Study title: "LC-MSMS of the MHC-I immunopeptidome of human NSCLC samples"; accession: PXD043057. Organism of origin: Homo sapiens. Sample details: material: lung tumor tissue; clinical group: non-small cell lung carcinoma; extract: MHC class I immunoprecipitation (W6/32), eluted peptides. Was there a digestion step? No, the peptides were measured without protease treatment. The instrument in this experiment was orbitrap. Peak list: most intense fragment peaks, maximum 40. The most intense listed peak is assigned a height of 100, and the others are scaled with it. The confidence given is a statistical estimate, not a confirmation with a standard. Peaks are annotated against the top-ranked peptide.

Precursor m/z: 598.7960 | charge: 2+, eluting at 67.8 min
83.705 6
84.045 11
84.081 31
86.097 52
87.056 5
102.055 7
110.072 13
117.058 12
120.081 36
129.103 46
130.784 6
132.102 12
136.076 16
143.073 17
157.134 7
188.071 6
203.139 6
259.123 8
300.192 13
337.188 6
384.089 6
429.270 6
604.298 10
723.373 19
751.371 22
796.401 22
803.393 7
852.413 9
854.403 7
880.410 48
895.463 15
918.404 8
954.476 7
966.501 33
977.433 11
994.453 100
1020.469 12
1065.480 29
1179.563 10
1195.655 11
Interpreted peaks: 132.102: y1+, 203.139: y2+, 604.298: b4+, 751.371: b5+, 880.410: b6+, 994.453: b7+, 977.433: b7-NH3+, 723.373: a5+, 852.413: a6+, 84.045: imm E-H2O, 86.097: imm L/I, 87.056: imm N, 102.055: imm E, 110.072: imm H, 120.081: imm F, 136.076: imm Y
Leading candidate: HRFYFENAL, confident, 99%
Mods: none
Precursor error: +0.0 ppm
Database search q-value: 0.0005
Neutral mass: 1195.577 Da
Order not fixed by the main ion series: H1-Y4